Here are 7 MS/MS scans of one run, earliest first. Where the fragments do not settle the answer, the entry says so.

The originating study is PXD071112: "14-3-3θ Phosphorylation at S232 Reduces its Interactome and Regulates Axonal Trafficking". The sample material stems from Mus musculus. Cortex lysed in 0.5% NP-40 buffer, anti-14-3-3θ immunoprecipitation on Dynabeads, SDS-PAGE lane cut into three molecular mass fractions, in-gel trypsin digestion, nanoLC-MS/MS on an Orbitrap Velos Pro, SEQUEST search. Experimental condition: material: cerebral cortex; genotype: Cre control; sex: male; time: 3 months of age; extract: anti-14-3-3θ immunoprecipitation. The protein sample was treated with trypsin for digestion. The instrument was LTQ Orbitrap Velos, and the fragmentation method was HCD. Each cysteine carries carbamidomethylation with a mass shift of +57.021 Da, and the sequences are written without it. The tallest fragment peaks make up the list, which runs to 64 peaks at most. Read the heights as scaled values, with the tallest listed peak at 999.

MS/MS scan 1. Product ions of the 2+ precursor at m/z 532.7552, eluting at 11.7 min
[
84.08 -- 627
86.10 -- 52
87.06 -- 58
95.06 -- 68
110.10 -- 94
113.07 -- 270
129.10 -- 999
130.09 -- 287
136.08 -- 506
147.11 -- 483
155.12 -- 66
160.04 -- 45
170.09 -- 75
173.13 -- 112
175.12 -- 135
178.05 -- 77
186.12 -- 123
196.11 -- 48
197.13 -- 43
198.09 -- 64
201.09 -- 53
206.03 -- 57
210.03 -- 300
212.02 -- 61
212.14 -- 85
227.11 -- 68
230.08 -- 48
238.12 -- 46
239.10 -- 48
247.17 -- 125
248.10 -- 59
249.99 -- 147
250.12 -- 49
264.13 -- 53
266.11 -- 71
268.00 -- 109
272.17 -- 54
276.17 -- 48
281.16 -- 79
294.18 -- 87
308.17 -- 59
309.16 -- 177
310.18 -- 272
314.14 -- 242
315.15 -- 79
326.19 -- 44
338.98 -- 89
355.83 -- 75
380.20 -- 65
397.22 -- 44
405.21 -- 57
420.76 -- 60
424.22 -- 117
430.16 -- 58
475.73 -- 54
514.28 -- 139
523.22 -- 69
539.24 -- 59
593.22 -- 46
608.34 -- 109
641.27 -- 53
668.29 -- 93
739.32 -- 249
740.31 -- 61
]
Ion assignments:
147.11 y1
310.18 y2
424.22 y3
668.29 y5
739.32 y6
198.09 b2
326.19 b3
397.22 b4
129.10 y1-H2O
130.09 y1-NH3
308.17 b3-H2O
309.16 b3-NH3
380.20 b4-NH3
113.07 a1
170.09 a2
430.16 int. AEDN
84.08 imm. K-NH3
87.06 imm. N
136.08 imm. Y
Match: [+26.0157]-NGKAEDNYK
Certainty: 0.85
Theoretical neutral mass: 1063.4934 Da

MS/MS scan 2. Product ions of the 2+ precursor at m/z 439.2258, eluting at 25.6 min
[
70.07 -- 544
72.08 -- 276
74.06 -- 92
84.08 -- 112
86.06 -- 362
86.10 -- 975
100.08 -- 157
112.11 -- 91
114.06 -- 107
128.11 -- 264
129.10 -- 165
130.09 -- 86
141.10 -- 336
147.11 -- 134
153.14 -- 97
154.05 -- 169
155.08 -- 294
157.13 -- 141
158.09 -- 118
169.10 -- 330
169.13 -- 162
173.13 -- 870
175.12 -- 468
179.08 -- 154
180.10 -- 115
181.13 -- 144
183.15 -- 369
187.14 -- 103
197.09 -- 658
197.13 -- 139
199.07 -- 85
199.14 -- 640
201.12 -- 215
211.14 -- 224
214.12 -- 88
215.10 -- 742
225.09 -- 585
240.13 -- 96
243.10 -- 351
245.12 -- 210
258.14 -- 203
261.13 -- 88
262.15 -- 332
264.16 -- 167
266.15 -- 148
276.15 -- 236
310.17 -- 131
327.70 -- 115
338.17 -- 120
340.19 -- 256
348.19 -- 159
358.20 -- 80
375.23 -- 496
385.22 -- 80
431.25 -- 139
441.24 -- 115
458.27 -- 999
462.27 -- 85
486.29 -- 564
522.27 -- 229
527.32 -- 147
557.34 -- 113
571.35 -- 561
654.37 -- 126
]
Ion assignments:
175.12 y1
262.15 y2
375.23 y3
522.27 y4
243.10 b2
158.09 y1-NH3
245.12 y2-NH3
358.20 y3-NH3
458.27 y4-CH4SO
571.35 y5-CH4SO
225.09 b2-H2O
338.17 b3-H2O
114.06 a1
215.10 a2
74.06 imm. T
86.10 imm. L/I
Match: [+26.0157]-DTLM[+15.9949]ISR
Certainty: 0.85
Theoretical neutral mass: 876.4375 Da

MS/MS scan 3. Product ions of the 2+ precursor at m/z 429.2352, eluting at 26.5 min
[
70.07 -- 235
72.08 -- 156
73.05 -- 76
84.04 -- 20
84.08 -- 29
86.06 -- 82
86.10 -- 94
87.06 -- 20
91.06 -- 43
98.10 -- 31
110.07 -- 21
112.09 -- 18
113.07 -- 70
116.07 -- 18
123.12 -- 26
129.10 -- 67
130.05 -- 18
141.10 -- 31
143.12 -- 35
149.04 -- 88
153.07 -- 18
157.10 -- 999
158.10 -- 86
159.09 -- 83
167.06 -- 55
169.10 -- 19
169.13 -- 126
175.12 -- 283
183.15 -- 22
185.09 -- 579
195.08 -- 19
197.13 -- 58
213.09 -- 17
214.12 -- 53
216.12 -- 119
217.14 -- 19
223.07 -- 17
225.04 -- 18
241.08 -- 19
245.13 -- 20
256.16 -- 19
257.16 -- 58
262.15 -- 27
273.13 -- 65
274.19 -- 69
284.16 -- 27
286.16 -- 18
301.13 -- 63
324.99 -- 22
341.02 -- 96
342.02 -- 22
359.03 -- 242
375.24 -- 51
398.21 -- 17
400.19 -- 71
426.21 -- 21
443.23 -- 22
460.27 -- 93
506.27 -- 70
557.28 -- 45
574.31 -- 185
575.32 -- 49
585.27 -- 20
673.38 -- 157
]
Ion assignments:
175.12 y1
460.27 y3
574.31 y4
673.38 y5
185.09 b2
284.16 b3
398.21 b4
286.16 y2-H2O
443.23 y3-NH3
557.28 y4-NH3
86.06 a1
157.10 a2
256.16 a3
400.19 int. NRE
72.08 imm. V
84.04 imm. E-H2O
87.06 imm. N
112.09 imm. R-NH3
Match: [+26.0157]-SAVNRER
Certainty: 0.70

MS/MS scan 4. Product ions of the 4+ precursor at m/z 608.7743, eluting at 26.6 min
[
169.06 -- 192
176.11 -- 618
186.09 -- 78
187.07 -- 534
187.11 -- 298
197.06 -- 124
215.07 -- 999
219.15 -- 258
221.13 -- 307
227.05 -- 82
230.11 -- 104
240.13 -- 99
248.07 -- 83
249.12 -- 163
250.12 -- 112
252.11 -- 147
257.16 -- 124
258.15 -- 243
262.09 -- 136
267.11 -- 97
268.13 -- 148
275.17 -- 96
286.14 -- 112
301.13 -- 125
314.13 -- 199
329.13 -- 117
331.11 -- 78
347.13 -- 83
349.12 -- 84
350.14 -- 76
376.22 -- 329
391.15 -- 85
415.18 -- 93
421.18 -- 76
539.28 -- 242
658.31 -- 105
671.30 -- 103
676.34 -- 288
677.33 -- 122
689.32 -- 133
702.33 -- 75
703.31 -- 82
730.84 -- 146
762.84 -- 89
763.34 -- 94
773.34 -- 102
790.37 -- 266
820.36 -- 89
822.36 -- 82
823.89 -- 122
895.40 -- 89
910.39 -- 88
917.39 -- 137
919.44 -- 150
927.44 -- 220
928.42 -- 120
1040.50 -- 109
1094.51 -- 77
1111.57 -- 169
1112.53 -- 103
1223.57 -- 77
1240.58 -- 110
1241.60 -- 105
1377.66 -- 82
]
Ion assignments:
275.17 y2
376.22 y3
539.28 y4
676.34 y5
790.37 y6
927.44 y7
1040.50 y8
1111.57 y9
1240.58 y10
1377.66 y11
689.32 y11 2+
762.84 y12 2+
215.07 b2
314.13 b3
257.16 y2-H2O
258.15 y2-NH3
773.34 y6-NH3
1223.57 y10-NH3
197.06 b2-H2O
187.07 a2
286.14 a3
187.11 int. SV
230.11 int. TQ
248.07 int. CS
249.12 int. FT
252.11 int. HN
262.09 int. TC
267.11 int. HE
301.13 int. HY
329.13 int. CSV-H2O
331.11 int. TCS-H2O
347.13 int. CSV
349.12 int. TCS
763.34 y12 2+ 13C
Match: [+42.0106]-GDVFTCSVM[+15.9949]HEALHNHYTQK
Certainty: 0.85
Formula: C104H154N30O34S2
Theoretical neutral mass: 2431.0685 Da

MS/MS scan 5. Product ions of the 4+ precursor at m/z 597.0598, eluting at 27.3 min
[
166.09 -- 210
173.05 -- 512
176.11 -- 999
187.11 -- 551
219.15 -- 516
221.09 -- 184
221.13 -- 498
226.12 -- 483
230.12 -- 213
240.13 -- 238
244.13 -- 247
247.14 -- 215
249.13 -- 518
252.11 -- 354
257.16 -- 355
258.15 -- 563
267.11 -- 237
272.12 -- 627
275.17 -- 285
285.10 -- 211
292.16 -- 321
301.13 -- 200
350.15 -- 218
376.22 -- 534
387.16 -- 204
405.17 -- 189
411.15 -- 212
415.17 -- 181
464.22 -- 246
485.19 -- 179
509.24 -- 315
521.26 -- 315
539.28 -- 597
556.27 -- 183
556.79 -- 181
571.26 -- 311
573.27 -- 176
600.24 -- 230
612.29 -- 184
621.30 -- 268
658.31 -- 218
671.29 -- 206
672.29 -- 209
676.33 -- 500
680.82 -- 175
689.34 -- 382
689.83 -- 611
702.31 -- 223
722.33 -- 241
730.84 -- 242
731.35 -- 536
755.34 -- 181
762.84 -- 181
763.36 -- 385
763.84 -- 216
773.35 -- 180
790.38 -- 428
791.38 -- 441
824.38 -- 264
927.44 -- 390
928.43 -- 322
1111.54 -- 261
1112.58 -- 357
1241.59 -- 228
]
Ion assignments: no ion series assigned
Match: unidentified

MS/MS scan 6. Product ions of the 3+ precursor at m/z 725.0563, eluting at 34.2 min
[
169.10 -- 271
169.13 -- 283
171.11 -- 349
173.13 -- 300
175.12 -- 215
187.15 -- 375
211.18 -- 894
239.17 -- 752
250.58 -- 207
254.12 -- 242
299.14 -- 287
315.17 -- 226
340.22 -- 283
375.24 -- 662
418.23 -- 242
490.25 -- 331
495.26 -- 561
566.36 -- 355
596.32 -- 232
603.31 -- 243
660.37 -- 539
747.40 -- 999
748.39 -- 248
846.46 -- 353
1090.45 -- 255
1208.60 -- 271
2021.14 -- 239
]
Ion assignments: no ion series assigned
Match: no peptide assigned

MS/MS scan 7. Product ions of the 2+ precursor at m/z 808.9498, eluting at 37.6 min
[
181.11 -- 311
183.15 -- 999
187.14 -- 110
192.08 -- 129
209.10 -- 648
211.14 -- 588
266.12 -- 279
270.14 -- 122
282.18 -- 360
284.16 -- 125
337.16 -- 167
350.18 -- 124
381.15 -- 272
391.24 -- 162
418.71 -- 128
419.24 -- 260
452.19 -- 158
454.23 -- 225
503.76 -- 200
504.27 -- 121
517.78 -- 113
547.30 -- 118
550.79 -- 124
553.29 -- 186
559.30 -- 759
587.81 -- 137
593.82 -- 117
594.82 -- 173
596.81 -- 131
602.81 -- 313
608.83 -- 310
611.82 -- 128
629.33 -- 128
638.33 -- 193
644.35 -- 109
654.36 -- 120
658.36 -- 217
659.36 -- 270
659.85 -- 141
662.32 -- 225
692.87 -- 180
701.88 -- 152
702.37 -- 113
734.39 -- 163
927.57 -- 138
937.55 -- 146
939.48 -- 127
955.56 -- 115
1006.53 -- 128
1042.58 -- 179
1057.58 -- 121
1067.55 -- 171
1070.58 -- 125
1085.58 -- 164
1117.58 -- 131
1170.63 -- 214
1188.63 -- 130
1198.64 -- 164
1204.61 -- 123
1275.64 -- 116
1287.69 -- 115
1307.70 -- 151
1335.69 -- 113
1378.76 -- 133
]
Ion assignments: no ion series assigned
Match: no reliable match